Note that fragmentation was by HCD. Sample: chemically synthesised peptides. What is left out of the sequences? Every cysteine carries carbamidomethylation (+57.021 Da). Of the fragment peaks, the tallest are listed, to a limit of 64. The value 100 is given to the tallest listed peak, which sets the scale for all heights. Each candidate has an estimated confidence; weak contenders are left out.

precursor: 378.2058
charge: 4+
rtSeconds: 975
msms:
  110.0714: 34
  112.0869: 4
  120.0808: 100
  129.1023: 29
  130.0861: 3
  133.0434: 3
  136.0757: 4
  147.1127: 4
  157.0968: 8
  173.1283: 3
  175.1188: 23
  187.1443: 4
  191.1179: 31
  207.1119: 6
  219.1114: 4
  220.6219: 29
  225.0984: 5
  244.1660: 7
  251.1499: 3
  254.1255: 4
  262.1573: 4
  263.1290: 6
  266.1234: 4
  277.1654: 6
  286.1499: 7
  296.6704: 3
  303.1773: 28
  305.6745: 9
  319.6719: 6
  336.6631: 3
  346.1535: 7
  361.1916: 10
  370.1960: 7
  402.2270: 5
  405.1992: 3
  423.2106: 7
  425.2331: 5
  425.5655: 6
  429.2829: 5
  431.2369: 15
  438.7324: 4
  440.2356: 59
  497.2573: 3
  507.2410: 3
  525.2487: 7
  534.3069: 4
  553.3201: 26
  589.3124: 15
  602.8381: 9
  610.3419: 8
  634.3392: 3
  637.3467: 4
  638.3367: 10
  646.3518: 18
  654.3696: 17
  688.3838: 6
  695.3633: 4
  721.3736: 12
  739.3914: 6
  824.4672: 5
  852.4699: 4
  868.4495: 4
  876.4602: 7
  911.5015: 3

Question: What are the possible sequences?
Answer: AFSHRGSLTLHQR
Est. probability: 99%

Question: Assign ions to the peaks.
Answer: immonium H 110.0714; immonium R-NH3 112.0869; immonium F 120.0808; y1 175.1188; a2 191.1179; b2 219.1114; y3^2 220.6219; int(SH) 225.0984; int(LH) 251.1499; int(HQ) 266.1234; y4^2 277.1654; b8^3 286.1499; y2 303.1773; y10^3 402.2270; y3-NH3 423.2106; y11^3 431.2369; y3 440.2356; y9^2 534.3069; y4 553.3201; y10^2 602.8381; y5-NH3 637.3467; y11^2 646.3518; y5 654.3696; y8 911.5015